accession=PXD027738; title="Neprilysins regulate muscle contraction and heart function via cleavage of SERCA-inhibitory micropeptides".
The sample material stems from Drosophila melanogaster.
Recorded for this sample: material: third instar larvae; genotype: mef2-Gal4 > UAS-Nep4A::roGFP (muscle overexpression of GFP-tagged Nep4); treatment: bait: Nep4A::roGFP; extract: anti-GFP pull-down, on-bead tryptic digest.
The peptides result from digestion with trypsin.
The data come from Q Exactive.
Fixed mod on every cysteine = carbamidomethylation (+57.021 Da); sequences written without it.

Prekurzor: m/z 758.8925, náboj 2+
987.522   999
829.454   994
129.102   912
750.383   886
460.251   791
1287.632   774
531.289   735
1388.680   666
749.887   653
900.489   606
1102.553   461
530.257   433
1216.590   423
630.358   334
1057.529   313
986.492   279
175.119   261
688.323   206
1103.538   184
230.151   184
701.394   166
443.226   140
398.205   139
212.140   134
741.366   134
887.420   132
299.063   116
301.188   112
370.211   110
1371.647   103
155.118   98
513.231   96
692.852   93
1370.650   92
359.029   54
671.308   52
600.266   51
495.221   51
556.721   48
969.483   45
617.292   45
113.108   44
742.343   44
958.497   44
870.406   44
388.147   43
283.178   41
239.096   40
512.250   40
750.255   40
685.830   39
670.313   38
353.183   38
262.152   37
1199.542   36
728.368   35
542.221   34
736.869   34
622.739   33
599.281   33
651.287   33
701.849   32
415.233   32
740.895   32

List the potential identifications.
KTANDSAAGAVAPTSR
Reliability: 99%
Other candidates: -

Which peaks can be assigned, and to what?
m/z 175.119: y1
m/z 212.140: b2-H2O
m/z 230.151: b2
m/z 262.152: y2
m/z 283.178: b3-H2O
m/z 301.188: b3
m/z 388.147: int ANDS
m/z 398.205: b4-NH3
m/z 415.233: b4
m/z 443.226: y4-NH3
m/z 460.251: y4
m/z 512.250: b5-H2O
m/z 513.231: b5-NH3
m/z 530.257: b5
m/z 531.289: y5
m/z 599.281: b6-H2O
m/z 600.266: b6-NH3
m/z 617.292: b6
m/z 630.358: y6
m/z 670.313: b7-H2O
m/z 671.308: b7-NH3
m/z 685.830: y15-H2O 2+
m/z 688.323: b7
m/z 701.394: y7
m/z 742.343: b8-NH3
m/z 749.887: p-H2O 2+
m/z 750.383: p-NH3 2+
m/z 829.454: y9
m/z 870.406: b10-NH3
m/z 887.420: b10
m/z 900.489: y10
m/z 958.497: a11
m/z 986.492: b11
m/z 987.522: y11
m/z 1057.529: b12
m/z 1102.553: y12
m/z 1216.590: y13
m/z 1287.632: y14
m/z 1371.647: y15-NH3
m/z 1388.680: y15

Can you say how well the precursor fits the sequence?
Against the calculated m/z of 758.8893, the error is +4.2 ppm.